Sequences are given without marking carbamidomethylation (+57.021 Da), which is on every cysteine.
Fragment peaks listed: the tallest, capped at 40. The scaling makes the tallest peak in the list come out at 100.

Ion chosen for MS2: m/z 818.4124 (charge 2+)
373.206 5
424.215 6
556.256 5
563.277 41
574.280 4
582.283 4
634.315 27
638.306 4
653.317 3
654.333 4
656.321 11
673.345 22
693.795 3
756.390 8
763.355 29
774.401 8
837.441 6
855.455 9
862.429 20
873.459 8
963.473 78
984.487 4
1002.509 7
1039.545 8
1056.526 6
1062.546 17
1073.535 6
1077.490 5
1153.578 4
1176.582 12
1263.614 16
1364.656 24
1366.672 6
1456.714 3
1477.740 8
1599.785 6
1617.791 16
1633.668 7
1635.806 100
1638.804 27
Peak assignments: y5+ (563.28), y6+ (634.32), y7+ (763.36), y8+ (862.43), y9+ (963.47), y10+ (1062.55), y11+ (1176.58), y12+ (1263.61), y13+ (1364.66), y14+ (1477.74), b4+ (373.21), b6+ (574.28), b7+ (673.35), b8+ (774.40), b9+ (873.46), b10+ (1002.51), b11+ (1073.54), b7-NH3+ (656.32), b8-H2O+ (756.39), b9-H2O+ (855.46), b10-H2O+ (984.49), b11-NH3+ (1056.53), b12-NH3+ (1153.58), precursor+ (1635.81)
Matches: {"ASITSNVTVEAPGFDK": 0.99}
PTMs: none; Monoisotopic mass: 1634.8152 Da; Precursor mass error: -3.0 ppm; Backbone bonds with an ion: 10 of 15; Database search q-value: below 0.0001; Protein: AMP-dependent synthetase/ligase domain-containing protein (PDIGIT_LOCUS10253, A0A9W4XQP1); Protein's organism: Periconia digitata; Neutral mass: 1634.810 Da

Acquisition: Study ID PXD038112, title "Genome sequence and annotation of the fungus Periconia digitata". The sample originates from Periconia digitata. Recorded for this sample: strain: Y3 (CNCM I-4278); material: mycelium. Protease: trypsin. The experiment used timsTOF Pro as its mass spectrometer.